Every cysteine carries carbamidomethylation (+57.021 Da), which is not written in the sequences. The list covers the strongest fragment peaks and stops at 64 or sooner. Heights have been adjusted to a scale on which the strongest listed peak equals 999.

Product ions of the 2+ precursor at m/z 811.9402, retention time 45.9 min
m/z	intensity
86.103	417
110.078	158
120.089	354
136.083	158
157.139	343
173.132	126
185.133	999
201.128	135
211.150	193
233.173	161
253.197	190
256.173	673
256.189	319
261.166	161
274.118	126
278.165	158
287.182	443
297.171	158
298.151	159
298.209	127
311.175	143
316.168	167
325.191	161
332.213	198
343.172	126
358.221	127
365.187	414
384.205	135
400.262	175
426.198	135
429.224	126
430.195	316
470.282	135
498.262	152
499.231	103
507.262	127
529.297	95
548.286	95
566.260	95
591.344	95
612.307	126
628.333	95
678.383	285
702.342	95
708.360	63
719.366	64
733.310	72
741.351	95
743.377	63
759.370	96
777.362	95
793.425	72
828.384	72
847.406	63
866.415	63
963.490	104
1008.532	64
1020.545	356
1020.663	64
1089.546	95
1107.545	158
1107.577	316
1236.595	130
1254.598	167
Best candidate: ALALFSGGLDSLLSMK - 0.90
Chemical formula: C73H123N17O22S
Explained intensity: 14%
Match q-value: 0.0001
Neutral mass: 1621.866 Da
Order not fixed by the main ion series: A1-F5, G7-L9, S14-K16
Labelled peaks: 365.187 [y3], 591.344 [y5], 678.383 [y6], 793.425 [y7], 1020.545 [y10], 1089.546 [y11-H2O], 1107.577 [y11]

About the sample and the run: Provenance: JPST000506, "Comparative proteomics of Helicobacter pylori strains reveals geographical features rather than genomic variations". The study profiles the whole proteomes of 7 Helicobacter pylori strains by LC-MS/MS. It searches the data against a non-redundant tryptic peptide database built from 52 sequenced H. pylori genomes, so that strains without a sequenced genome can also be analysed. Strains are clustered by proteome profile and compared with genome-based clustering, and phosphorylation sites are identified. Sample conditions: organism: Helicobacter pylori. Protease used: trypsin.